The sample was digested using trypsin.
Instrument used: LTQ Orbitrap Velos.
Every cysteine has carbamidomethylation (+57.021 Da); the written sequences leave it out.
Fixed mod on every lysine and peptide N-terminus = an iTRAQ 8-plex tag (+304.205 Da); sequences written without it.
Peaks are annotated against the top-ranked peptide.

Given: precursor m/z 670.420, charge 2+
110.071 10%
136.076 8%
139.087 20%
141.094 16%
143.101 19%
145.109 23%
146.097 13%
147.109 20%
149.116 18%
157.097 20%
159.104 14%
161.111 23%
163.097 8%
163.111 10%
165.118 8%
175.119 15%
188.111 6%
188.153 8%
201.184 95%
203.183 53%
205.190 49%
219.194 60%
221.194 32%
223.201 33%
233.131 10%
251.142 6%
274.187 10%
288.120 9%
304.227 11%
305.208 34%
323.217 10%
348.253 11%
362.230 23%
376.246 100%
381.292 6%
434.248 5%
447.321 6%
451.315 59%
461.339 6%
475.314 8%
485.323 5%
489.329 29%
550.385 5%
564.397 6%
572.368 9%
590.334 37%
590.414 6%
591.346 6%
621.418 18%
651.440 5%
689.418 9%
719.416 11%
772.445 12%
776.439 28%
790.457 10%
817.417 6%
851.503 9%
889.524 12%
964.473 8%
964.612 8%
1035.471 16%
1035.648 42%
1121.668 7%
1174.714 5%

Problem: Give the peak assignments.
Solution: y1 451.315; y2 564.397; y3 621.418; y5 851.503; b1 376.246; b2 489.329; b4 719.416; b5 776.439; b6 889.524; b3-H2O 572.368; a1 348.253; a2 461.339; whole tag 305.208

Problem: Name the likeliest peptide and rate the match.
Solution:
1. ALTEGIK: 98%

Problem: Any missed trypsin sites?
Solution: No missed cleavages.

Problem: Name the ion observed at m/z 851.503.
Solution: The ion at m/z 851.503 is y5, corresponding to the last 5 residues (TEGIK), charge 1+.

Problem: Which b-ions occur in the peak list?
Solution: b1, b2, b4, b5 and b6.

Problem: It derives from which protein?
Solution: Mg-protoporphyrin IX chelatase (chlI, A0A6B9XTZ5), residues 127 to 133.